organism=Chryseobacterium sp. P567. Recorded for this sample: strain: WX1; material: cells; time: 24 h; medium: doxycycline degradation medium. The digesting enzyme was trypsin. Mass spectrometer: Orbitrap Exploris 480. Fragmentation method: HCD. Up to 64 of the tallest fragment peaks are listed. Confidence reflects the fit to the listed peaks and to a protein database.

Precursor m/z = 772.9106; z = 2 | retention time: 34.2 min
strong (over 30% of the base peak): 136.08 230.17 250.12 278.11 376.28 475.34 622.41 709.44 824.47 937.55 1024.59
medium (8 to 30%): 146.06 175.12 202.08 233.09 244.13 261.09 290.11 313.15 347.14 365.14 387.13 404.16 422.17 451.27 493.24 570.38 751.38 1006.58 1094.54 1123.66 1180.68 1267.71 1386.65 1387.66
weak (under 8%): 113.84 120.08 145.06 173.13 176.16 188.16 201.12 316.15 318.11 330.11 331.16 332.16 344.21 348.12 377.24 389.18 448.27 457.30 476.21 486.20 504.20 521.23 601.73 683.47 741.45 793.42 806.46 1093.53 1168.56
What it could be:
1. NYSGVSLDSFVK(+229.16) | high
Mods: a TMT 6/10/11-plex tag on K12
Formula: C67[13C]4H110N15[15N]O22
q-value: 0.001
Observed mass: 1543.807 Da
Stretches of unproven order: N1-Y2
Fragment annotation:
1024.59  y7+
250.12  a2+
376.28  y1+
709.44  y4+
824.47  y5+
278.11  b2+
475.34  y2+
230.17  tag ion
136.08  imm Y
622.41  y3+
937.55  y6+
1180.68  y9+
1267.71  y10+
261.09  b2-NH3+
404.16  b4-H2O+
347.14  b3-H2O+
365.14  b3+
244.13  internal SGV
1123.66  y8+
422.17  b4+
1006.58  y7-H2O+
493.24  a5+
316.15  internal SLD
173.13  internal SL-CO
806.46  y5-H2O+
521.23  b5+
331.16  internal SGVS
201.12  internal SL
120.08  imm F
348.12  b3-NH3+
504.20  b5-NH3+
145.06  internal SG